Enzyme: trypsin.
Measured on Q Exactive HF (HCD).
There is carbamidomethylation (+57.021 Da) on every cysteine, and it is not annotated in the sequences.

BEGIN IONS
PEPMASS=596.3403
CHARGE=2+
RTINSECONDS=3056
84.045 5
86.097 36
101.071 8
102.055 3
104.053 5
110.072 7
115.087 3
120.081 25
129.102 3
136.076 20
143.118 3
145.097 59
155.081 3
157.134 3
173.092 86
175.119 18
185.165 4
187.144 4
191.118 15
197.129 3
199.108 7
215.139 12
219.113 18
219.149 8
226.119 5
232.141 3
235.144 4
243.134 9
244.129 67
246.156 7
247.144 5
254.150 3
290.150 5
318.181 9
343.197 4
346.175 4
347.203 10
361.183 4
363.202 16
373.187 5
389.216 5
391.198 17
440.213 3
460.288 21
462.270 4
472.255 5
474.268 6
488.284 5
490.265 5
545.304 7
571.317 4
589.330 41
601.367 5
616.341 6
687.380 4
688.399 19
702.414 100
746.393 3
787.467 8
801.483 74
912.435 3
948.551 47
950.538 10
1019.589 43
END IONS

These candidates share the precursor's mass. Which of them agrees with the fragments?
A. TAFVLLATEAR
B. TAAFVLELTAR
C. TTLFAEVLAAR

B
Matched b and y ion counts: 4 for A, 13 for B and 2 for C.

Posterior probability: 99%
Labelled peaks:
* 84.05 = E-H2O immonium
* 86.10 = L/I immonium
* 102.06 = E immonium
* 120.08 = F immonium
* 145.10 = a2
* 155.08 = b2-H2O
* 173.09 = b2
* 175.12 = y1
* 187.14 = internal LT-CO
* 191.12 = internal AF-CO
* 197.13 = internal LT-H2O
* 215.14 = internal LT
* 219.11 = internal AF
* 219.15 = internal FV-CO
* 226.12 = b3-H2O
* 244.13 = b3
* 246.16 = y2
* 247.14 = internal FV
* 290.15 = internal AAF
* 318.18 = internal AFV
* 343.20 = y6-NH3^2
* 347.20 = y3
* 363.20 = a4
* 373.19 = b4-H2O
* 391.20 = b4
* 460.29 = y4
* 462.27 = a5
* 472.26 = b5-H2O
* 490.27 = b5
* 571.32 = y5-H2O
* 589.33 = y5
* 702.41 = y6
* 801.48 = y7
* 948.55 = y8
* 1019.59 = y9
Probable co-eluting peptide: ELYVSLVVDR, 2+, precursor 596.83. Ions: b2 243.13, y3 389.22, y4 488.28, y5 601.37, y6 688.40, y7 787.47